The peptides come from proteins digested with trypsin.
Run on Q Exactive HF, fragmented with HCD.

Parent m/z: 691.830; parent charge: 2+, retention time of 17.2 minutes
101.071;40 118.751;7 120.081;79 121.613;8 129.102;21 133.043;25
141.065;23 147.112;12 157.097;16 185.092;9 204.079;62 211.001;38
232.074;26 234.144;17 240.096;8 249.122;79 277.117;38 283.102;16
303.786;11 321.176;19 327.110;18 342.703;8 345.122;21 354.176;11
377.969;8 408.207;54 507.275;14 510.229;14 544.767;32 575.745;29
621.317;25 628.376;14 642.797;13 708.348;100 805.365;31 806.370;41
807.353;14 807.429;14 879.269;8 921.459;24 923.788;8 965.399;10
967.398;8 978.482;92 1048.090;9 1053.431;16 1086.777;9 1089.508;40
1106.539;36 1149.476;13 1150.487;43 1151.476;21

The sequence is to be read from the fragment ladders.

The precursor, m/z 691.830 with charge state 2+, has neutral mass 1381.645 Da.

Beginning at water plus a proton (19.018), read the y ions from the C-terminus:
y1 147.112: +128.094 = K
y2 234.144: +87.032 = S
y3 321.176: +87.032 = S
y4 408.207: +87.031 = S
y5 507.275: +99.068 = V
y6 621.317: +114.042 = N
y7 708.348: +87.031 = S
y9 921.459: +213.111 = a gap that fits G + R, or N + V (order open)
y10 978.482: +57.023 = G
y11 1106.539: +128.057 = Q
Remainder from the last y ion to MH+: 276.11 = a gap that fits E + F (order open)

These steps get as far as [276.11]QG[213.111]SNVSSSK, leaving the gaps open.

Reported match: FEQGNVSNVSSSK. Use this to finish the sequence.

Gap 276.11 -> FE (276.111)
Gap 213.111 -> NV (213.111)
Its calculated mass is 1381.647 Da, and the precursor gives 1381.645.

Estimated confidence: very strong
Fragment annotation: immonium Q at 101.07 | immonium F at 120.08 | y1-H2O at 129.10 | y1 at 147.11 | y2 at 234.14 | a2 at 249.12 | b2 at 277.12 | y3 at 321.18 | y4 at 408.21 | y5 at 507.28 | y11-H2O(2+) at 544.77 | y6 at 621.32 | y7 at 708.35 | y9 at 921.46 | y10 at 978.48 | y11-NH3 at 1089.51 | y11 at 1106.54